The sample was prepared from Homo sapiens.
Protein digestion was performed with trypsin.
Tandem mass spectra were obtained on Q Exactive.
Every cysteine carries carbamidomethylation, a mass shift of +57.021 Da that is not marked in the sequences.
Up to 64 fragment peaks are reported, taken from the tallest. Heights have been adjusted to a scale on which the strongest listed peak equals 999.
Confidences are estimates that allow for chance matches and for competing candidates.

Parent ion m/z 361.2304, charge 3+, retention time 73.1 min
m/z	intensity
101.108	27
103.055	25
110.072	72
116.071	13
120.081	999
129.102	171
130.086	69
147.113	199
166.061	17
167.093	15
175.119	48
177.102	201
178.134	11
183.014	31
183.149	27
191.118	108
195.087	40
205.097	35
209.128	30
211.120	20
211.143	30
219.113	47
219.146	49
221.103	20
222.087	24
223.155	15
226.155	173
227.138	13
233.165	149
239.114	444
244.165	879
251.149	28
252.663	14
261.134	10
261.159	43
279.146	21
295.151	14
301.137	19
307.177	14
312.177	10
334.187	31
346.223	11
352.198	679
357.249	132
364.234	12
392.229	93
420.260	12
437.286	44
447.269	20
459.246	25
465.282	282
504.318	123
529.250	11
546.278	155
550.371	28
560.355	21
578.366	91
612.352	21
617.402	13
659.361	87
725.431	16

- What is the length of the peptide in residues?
  Length: 9 residues.

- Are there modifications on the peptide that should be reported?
  No, nothing to report.

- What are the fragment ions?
  147.113 (y_1); 244.165 (y_2); 357.249 (y_3); 504.318 (y_4); 252.663 (y_4^2); 617.402 (y_5); 239.114 (b_2); 352.198 (b_3); 465.282 (b_4); 578.366 (b_5); 725.431 (b_6); 129.102 (y_1-H2O); 130.086 (y_1-NH3); 226.155 (y_2-H2O); 227.138 (y_2-NH3); 221.103 (b_2-H2O); 334.187 (b_3-H2O); 447.269 (b_4-H2O); 560.355 (b_5-H2O); 211.120 (a_2); 437.286 (a_4); 550.371 (a_5); 183.149 (internal LP-CO); 211.143 (internal LP); 223.155 (internal HI-CO); 233.165 (internal LF-CO); 251.149 (internal HI); 261.159 (internal LF); 364.234 (internal HIL); 101.108 (immonium K); 110.072 (immonium H); 120.081 (immonium F)

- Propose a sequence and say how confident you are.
  * THILLFLPK 99%

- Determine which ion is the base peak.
  m/z 120.081 is due to immonium F, that is, the immonium ion of phenylalanine.

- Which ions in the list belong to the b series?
  b2, b3, b4, b5 and b6.

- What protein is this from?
  Protein disulfide-isomerase (P4HB, P07237), residues 255 to 263.

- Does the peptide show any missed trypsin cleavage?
  Zero missed sites.